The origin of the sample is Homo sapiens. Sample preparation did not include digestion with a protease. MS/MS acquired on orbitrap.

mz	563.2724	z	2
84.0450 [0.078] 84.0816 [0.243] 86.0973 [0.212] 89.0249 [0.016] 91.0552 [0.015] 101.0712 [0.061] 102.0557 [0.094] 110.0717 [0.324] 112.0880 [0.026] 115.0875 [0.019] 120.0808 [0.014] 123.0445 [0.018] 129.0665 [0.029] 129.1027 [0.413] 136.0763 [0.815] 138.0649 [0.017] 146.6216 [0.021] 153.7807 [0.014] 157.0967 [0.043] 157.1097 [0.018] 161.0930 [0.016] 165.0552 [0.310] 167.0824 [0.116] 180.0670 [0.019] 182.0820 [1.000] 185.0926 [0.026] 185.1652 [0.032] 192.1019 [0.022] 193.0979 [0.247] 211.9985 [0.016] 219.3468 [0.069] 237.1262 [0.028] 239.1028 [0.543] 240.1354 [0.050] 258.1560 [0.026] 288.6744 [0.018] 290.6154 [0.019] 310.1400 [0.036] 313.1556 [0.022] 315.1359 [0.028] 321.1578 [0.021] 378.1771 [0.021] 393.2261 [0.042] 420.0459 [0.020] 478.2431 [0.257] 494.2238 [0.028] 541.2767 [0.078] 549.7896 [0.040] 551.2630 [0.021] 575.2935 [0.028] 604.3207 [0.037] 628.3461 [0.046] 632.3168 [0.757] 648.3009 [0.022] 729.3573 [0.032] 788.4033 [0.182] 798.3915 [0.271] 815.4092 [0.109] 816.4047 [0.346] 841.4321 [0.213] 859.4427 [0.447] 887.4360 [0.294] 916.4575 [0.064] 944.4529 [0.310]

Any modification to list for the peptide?
The answer is no.

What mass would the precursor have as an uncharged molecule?
With 1.00728 as the proton mass, (m/z − 1.00728) × 2 = 1124.530 Da.

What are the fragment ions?
182.0820 (y1); 239.1028 (y2); 310.1400 (y3); 494.2238 (y5); 648.3009 (y7); 258.1560 (b2); 478.2431 (b4); 575.2935 (b5); 632.3168 (b6); 816.4047 (b8); 887.4360 (b9); 944.4529 (b10); 798.3915 (b8-H2O); 393.2261 (a3); 604.3207 (a6); 788.4033 (a8); 859.4427 (a9); 101.0712 (internal AG-CO); 129.0665 (internal AG); 157.0967 (internal PS-CO); 167.0824 (internal PS-H2O); 185.0926 (internal PS); 112.0880 (immonium R-NH3); 136.0763 (immonium Y)

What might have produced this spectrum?
1. RTYGPGPSAGY - confident, 99%